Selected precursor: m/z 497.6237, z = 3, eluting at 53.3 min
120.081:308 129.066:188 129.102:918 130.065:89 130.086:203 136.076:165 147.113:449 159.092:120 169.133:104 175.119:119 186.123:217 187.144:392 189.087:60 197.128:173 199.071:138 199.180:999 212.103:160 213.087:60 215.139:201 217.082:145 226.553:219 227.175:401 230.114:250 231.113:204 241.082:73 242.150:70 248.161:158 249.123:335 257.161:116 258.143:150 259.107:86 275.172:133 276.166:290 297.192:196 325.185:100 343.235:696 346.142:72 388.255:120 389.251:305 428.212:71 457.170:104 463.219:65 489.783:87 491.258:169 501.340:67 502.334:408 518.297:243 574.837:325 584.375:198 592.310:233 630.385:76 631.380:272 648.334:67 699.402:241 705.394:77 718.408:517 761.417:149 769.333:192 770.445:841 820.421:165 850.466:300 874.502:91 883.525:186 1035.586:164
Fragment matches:
b2	129.066
y1-18	129.102
y1-17	130.086
Imm-Y	136.076
y1	147.113
b3-18	212.103
b3	230.114
y2-18	257.161
y2-17	258.143
y2	275.172
b4-18	325.185
y3	388.255
int(GYEI)	463.219
y8^2	489.783
y4	501.340
y9^2	518.297
y10^2	574.837
y5	630.385
y11^2	631.380
y7	850.466
y9	1035.586
Possible identities: {"GATLIGKGYEIIQK": "almost certain"}
Modifications: none
Precursor mass error: -0.8 ppm
Share of listed intensity explained: 31%
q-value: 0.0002
Protein's organism: Fervidobacterium pennivorans
Order not shown by the fragments: G1-A2, G8-Y9

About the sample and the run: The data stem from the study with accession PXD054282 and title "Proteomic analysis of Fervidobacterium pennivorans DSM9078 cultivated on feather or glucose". Organism(s): Fervidobacterium pennivorans DSM 9078. Sample conditions: strain: DSM 9078; genome: CP003260. The peptides result from digestion with trypsin. Acquired on Orbitrap Exploris 480.